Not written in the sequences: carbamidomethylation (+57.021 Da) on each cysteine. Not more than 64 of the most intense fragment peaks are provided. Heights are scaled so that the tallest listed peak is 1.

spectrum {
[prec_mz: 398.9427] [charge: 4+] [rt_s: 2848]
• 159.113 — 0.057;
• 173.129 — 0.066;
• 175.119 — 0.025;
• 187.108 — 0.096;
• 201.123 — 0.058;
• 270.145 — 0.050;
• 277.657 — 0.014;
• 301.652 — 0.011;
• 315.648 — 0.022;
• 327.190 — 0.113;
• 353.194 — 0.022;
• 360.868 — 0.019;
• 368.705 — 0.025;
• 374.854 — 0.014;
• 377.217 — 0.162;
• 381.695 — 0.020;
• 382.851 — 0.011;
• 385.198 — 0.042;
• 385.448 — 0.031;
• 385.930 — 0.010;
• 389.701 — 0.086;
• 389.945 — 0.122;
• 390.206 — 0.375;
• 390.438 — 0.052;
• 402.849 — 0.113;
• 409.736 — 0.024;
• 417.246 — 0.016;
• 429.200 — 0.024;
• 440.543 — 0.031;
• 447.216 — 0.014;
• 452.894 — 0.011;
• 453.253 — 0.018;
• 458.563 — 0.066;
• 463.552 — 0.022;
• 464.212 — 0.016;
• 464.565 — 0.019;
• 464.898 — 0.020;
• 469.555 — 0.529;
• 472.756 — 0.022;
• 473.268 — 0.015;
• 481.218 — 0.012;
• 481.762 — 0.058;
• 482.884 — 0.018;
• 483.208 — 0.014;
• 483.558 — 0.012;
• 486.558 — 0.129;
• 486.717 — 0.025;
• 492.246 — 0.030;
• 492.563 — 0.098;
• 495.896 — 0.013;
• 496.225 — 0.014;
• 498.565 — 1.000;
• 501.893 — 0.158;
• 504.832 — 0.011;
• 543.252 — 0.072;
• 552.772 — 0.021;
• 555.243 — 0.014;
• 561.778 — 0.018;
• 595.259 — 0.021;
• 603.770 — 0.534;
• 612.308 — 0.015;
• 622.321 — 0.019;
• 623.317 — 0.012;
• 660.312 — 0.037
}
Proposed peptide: VSSIPHDLCHNGEK
Conf.: confident, 99%
PTMs: only the fixed ones | Molecular formula: C66H105N21O23S | Matched intensity: 55% | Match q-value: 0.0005 | Observed mass: 1591.742 Da
Labelled peaks: y4 447.216, y7^2+ +LCH 429.200, y8^2+ +D 486.717, y9^2+ +H 555.243, y10^2+ +P 603.770, y10^3+ 402.849, y11^2+ +I 660.312, y11^3+ 440.543, y12^3+ +S 469.555, y13^3+ +S 498.565, b2 +VS 187.108, b10^3+ 382.851, b13^3+ +NGE 482.884, y10-17^2+ 595.259, a2 159.113, internal-SI-28 173.129, internal-SI 201.123

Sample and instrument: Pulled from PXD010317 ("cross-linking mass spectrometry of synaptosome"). Sample from Mus musculus. Conditions of this sample: run type: fraction series; strain: C57BL/6; material: hippocampus; extract: synaptosome fraction; treatment: DSSO cross-linking; fraction: SCX fraction 19. Enzyme used for proteolysis: trypsin. Instrument = LTQ Orbitrap Elite; fragmentation = CID.